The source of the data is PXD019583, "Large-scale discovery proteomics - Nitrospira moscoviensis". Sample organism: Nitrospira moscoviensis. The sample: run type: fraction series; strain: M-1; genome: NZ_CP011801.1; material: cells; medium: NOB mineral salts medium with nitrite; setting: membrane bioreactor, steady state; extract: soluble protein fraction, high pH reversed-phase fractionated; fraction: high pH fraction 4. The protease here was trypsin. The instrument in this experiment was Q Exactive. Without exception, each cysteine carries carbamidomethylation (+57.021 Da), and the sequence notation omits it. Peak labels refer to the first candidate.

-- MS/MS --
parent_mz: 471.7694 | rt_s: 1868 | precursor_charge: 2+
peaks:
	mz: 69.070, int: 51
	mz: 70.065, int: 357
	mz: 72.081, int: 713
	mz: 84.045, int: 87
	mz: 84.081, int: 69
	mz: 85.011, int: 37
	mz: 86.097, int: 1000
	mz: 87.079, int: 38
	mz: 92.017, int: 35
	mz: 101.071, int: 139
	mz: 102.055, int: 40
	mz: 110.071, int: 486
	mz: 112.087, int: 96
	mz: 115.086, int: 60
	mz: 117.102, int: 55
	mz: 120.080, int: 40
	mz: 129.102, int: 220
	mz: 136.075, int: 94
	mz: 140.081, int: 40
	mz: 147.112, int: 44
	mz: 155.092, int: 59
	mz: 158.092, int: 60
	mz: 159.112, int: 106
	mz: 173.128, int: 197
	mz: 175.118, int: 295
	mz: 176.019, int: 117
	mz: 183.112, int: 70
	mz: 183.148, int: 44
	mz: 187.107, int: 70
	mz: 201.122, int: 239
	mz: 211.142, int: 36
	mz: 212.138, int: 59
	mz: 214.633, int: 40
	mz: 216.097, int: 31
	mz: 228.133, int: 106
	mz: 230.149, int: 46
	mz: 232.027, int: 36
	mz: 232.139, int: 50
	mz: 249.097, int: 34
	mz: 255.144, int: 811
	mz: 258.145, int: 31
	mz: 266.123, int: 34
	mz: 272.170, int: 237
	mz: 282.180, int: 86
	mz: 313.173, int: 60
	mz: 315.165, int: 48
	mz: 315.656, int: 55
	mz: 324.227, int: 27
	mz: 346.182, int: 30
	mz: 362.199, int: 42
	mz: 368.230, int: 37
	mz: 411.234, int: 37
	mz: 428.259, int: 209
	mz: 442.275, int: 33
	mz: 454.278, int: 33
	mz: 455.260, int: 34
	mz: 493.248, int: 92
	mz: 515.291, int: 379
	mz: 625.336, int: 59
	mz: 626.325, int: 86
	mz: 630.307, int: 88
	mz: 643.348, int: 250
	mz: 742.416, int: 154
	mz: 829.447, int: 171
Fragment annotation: 175.118 is y(1) +R, 232.139 is y(2) +G, 428.259 is y(4) +PV, 214.633 is y(4)(2+), 515.291 is y(5) +S, 643.348 is y(6) +Q, 742.416 is y(7) +V, 829.447 is y(8) +S, 201.122 is b(2) +IS, 158.092 is y(1)-NH3, 411.234 is y(4)-NH3, 625.336 is y(6)-H2O, 626.325 is y(6)-NH3, 313.173 is y(6)-H2O(2+), 183.112 is b(2)-H2O, 282.180 is b(3)-H2O, 173.128 is a(2), 159.112 is SV-CO internal, 187.107 is SV internal, 216.097 is QS internal, 228.133 is VQ internal, 315.165 is SVQ internal, 70.065 is Imm-P, 72.081 is Imm-V, 84.045 is Imm-Q-NH3, 86.097 is Imm-L/I, 101.071 is Imm-Q, 112.087 is Imm-R-NH3
Best hit: ISVQSPVGR 99%
Modifications: none
Intensity explained: 61%
Cleavages seen: 7 of 8
Observed mass: 941.524 Da
Order taken from the database: P6-V7